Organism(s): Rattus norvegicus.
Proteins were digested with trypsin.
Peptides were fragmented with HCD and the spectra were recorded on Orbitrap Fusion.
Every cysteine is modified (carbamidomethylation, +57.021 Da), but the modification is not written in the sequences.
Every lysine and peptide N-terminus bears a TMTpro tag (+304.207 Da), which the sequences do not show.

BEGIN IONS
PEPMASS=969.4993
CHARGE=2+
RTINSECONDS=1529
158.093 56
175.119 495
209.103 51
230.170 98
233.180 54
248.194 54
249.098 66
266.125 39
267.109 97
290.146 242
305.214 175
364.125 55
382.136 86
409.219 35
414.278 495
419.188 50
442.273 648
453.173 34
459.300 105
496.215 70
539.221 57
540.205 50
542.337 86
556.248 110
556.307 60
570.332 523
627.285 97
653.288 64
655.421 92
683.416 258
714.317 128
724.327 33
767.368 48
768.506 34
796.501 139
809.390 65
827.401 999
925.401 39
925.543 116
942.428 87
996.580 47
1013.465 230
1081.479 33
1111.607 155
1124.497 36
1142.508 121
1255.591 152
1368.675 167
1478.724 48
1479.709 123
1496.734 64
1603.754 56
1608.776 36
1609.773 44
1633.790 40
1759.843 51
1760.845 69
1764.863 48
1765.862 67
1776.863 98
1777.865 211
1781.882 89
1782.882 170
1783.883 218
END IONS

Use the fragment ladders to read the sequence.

The precursor is at m/z 969.4993, its charge is 2+, and its neutral mass is 1936.984 Da.

y-ion ladder, read starting at the C-terminus, from H2O plus a proton (19.018):
y1 175.119: +156.101 = R
y2 290.146: +115.027 = D
y3 419.188: +129.042 = E
y4 556.248: +137.060 = H
y5 627.285: +71.037 = A
y6 714.317: +87.032 = S
y7 827.401: +113.084 = L/I
y8 942.428: +115.027 = D
y9 1013.465: +71.037 = A
y10 1142.508: +129.043 = E
y11 1255.591: +113.083 = L/I
y12 1368.675: +113.084 = L/I
y13 1496.734: +128.059 = Q
From the final y ion to the full peptide (MH+): 441.26 = H with the terminal +304.21

We read the b series from the N-terminus, starting from a proton (1.007):
b1 442.273: +441.266 = H with the terminal +304.21
b2 570.332: +128.059 = Q
b3 683.416: +113.084 = L/I
b4 796.501: +113.085 = L/I
b5 925.543: +129.042 = E
b6 996.580: +71.037 = A
b7 1111.607: +115.027 = D

Peptide: HQLLEADISAHEDR | calculated mass: 1936.993 Da. Note that the steps do not separate L from I.

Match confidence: 0.99
Peak identities: y1+ 175.119; y2+ 290.146; y3+ 419.188; y4+ 556.248; y5+ 627.285; y6+ 714.317; y7+ 827.401; y8+ 942.428; y9+ 1013.465; y10+ 1142.508; y11+ 1255.591; y12+ 1368.675; y13+ 1496.734; b1+ 442.273; b2+ 570.332; b3+ 683.416; b4+ 796.501; b5+ 925.543; b6+ 996.580; b7+ 1111.607; b7++ 556.307; y1-NH3+ 158.093; y4-NH3+ 539.221; y7-H2O+ 809.390; y8-NH3+ 925.401; y10-H2O+ 1124.497; y13-H2O+ 1478.724; y13-NH3+ 1479.709; a1+ 414.278; a2+ 542.337; a3+ 655.421; a4+ 768.506; int(AH) 209.103; int(HE-H2O) 249.098; int(HE) 267.109; int(HED-H2O) 364.125; int(HED) 382.136; int(ISAH) 409.219; int(AHED) 453.173; tag ion 305.214